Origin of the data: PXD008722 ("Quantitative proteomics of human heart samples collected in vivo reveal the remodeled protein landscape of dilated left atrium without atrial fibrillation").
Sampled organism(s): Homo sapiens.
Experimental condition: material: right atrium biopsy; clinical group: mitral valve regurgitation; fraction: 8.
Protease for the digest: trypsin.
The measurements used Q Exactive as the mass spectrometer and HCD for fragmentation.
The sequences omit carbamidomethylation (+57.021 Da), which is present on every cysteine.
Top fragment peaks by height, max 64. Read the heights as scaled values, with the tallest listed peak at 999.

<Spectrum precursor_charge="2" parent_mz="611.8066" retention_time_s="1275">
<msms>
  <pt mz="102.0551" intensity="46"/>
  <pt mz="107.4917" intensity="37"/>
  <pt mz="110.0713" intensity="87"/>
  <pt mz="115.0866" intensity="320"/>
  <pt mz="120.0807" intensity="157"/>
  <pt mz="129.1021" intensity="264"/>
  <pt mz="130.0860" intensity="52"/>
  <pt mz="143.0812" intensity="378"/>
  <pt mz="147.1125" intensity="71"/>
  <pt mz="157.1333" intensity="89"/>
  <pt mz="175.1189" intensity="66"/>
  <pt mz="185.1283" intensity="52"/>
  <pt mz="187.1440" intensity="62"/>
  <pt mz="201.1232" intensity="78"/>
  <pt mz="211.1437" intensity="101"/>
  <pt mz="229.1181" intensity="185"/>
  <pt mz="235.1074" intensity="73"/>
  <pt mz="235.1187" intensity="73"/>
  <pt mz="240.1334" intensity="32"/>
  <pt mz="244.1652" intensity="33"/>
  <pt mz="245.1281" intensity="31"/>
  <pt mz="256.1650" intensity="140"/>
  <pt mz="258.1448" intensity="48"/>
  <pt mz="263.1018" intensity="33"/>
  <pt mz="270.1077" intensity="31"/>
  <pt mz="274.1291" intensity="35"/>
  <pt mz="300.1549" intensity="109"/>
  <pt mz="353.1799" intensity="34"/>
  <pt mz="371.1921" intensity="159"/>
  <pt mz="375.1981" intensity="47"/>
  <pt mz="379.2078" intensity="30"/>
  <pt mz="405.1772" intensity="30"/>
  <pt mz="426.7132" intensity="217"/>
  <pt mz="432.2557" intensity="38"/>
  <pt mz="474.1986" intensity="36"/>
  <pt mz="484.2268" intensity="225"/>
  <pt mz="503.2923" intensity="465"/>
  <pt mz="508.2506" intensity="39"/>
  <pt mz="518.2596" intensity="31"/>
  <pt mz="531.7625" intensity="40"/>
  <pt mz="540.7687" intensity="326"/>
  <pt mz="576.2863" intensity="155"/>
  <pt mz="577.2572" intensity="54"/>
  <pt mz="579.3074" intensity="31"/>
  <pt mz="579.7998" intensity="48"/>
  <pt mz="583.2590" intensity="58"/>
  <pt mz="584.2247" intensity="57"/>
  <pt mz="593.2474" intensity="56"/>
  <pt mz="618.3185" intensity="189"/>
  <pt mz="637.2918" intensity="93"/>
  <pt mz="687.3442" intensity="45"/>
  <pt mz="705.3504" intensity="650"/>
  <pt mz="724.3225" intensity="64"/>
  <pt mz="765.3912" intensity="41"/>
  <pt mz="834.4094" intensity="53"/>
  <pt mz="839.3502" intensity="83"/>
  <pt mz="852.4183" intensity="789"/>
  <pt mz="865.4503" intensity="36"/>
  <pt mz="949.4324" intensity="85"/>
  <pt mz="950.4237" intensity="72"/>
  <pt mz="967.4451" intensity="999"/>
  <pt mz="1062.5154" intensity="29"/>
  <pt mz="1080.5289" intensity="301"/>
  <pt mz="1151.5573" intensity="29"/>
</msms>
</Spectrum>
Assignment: AALDFSDAREK
Probability: 99%
Mods: none; Theoretical neutral mass: 1221.5990 Da; Precursor mass error: -0.3 ppm; Matched intensity: 83%; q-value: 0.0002; Protein: Ryanodine receptor 2 (RYR2, Q92736); Location: 4675-4685; Measured neutral mass: 1221.599 Da
Peaks accounted for:
102.0551: immonium E
115.0866: a2
120.0807: immonium F
129.1021: y1-H2O
130.0860: y1-NH3
143.0812: b2
147.1125: y1
157.1333: int(AL-CO)
185.1283: int(AL)
201.1232: int(LD-CO)
229.1181: int(LD)
235.1074: int(FS)
256.1650: b3
258.1448: y2-H2O
263.1018: int(DF)
300.1549: int(ALD)
353.1799: y6²⁺
371.1921: b4
426.7132: y7²⁺
432.2557: y3
484.2268: y8²⁺
503.2923: y4
518.2596: b5
531.7625: y9-H2O²⁺
540.7687: y9²⁺
576.2863: y10²⁺
618.3185: y5
687.3442: y6-H2O
705.3504: y6
834.4094: y7-H2O
852.4183: y7
949.4324: y8-H2O
950.4237: y8-NH3
967.4451: y8
1062.5154: y9-H2O
1080.5289: y9
1151.5573: y10